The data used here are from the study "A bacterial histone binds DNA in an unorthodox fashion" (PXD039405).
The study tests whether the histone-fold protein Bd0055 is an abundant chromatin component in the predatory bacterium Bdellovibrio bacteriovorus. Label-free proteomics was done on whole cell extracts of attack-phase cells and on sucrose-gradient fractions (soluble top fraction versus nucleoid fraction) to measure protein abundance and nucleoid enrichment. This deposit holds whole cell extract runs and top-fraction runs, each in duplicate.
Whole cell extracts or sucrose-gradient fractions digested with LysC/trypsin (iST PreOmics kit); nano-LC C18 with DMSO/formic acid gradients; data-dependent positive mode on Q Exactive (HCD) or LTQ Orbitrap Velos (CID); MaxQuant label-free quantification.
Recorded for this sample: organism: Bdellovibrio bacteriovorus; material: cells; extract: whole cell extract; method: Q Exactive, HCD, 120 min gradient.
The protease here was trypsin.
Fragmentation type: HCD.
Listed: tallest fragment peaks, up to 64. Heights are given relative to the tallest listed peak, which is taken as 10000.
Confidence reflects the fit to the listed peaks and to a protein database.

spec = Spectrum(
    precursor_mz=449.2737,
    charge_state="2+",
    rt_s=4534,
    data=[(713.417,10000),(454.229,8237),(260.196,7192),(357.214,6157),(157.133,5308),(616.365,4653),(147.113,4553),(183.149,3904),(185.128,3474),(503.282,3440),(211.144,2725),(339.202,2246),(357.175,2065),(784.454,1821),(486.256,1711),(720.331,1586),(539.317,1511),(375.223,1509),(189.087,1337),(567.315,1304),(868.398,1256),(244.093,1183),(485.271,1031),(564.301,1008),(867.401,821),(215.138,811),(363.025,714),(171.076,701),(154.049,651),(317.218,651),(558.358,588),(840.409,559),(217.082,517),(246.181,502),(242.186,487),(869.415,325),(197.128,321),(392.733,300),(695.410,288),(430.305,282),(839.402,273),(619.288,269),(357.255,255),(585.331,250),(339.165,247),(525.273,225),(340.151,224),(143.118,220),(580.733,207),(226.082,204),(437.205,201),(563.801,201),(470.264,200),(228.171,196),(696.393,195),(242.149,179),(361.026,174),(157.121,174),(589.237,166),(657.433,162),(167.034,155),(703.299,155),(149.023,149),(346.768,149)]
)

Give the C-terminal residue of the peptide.
Lysine (K)

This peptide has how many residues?
Residue count: 8.

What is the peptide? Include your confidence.
* IAPLQDLK (0.99)

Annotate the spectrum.
- 147.11: y1
- 157.13: a2
- 183.15: int PL-CO
- 185.13: b2
- 211.14: int PL
- 242.15: int LQ
- 242.19: y2-H2O
- 244.09: int QD
- 260.20: y2
- 339.20: int PLQ
- 357.18: int LQD
- 357.21: y6^2+
- 375.22: y3
- 392.73: y7^2+
- 454.23: int PLQD
- 470.26: int LQDL
- 485.27: y4-H2O
- 486.26: y4-NH3
- 503.28: y4
- 567.32: int PLQDL
- 616.37: y5
- 695.41: y6-H2O
- 696.39: y6-NH3
- 713.42: y6
- 784.45: y7

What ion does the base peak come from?
The peak at m/z 713.417 is y6: the last 6 residues (PLQDLK), charge 1+.